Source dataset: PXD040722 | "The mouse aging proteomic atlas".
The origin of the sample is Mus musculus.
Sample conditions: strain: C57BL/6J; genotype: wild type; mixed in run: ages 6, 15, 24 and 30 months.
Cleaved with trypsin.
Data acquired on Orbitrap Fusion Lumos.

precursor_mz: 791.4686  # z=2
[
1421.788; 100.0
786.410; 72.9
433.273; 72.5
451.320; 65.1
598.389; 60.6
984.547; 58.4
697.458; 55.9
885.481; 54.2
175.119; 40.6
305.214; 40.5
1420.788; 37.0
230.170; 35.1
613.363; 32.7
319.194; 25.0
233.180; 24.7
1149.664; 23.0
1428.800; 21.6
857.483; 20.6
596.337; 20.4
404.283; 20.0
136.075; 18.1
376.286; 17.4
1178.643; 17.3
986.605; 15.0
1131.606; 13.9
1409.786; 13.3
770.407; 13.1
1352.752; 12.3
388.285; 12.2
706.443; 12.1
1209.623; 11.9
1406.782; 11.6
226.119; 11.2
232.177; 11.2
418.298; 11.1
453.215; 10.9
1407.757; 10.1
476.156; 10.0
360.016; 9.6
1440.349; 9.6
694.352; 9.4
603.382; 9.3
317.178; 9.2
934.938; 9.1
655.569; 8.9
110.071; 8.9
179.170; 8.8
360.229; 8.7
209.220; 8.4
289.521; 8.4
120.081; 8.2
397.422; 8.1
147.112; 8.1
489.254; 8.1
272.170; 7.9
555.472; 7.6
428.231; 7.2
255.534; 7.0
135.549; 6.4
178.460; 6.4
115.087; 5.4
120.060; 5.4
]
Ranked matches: {"[TMTpro]-QYW[Trp->Kynurenin]VVFK[TMTpro]": "90%"}
Chemical formula: C65[13C]14H118N12[15N]4O17
Precursor error: +0.9 ppm
Explained intensity: 46%
Bonds covered: 6 of 6
From protein: Fermitin family homolog 3 (Fermt3, Q8K1B8)
Residues: 371-377
Species: Mus musculus
Neutral mass: 1580.923 Da
Annotation:
Imm-F	120.08
Imm-Y	136.08
whole tag	305.21
b1	433.27
y1	451.32
int. YW[Trp->Kynurenin]V	453.22
b2	596.34
y2	598.39
y3	697.46
b3	786.41
a4	857.48
b4	885.48
b5	984.55
y5	986.61
y6	1149.66